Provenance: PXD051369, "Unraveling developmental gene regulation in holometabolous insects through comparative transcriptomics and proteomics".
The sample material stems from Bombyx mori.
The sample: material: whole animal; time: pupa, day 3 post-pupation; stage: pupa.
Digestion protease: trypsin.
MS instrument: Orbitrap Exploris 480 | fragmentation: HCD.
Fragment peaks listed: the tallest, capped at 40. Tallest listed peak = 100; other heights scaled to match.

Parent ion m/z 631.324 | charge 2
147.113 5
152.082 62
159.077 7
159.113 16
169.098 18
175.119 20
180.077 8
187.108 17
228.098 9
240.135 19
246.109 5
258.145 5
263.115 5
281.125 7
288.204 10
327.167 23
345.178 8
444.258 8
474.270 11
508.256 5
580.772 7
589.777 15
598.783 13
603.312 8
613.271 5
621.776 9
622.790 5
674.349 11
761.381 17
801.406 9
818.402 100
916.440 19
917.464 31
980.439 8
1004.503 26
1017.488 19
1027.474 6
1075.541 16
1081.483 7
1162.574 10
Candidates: {"VSASVGSAEGEIR": 0.99}
Modifications: none
Molecular formula: C51H88N16O21
Theoretical neutral mass: 1260.6310 Da
Share of listed intensity explained: 64%
Bonds covered: 11 of 12
Precursor neutral mass: 1260.633 Da
Peak assignments:
175.119,y1
288.204,y2
474.270,y4
603.312,y5
674.349,y6
761.381,y7
818.402,y8
917.464,y9
1004.503,y10
1075.541,y11
1162.574,y12
187.108,b2
258.145,b3
345.178,b4
169.098,b2-H2O
240.135,b3-H2O
327.167,b4-H2O
159.113,a2
159.077,int. SA
228.098,int. SAS-H2O
246.109,int. SAS